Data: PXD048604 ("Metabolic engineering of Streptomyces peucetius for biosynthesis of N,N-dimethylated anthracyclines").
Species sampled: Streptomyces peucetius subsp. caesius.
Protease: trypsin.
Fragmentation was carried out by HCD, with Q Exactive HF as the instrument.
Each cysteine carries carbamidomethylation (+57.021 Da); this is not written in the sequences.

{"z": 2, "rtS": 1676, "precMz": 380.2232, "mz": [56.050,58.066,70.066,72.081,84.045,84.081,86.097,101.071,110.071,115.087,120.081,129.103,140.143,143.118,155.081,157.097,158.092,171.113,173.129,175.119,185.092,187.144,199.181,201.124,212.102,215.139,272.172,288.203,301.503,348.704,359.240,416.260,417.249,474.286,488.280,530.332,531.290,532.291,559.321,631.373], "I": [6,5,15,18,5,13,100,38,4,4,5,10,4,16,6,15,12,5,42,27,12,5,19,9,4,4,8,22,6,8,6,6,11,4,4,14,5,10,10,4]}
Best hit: ISAAELR
Assignment confidence: toss-up
Competing matches: SLAEAIR, toss-up
Neutral mass: 758.432 Da
Ion assignments (best match):
- E-H2O immonium, 84.05
- L/I immonium, 86.10
- y1-NH3, 158.09
- a2, 173.13
- y1, 175.12
- b2, 201.12
- y2, 288.20
- y3, 417.25
- y4, 488.28
- y5, 559.32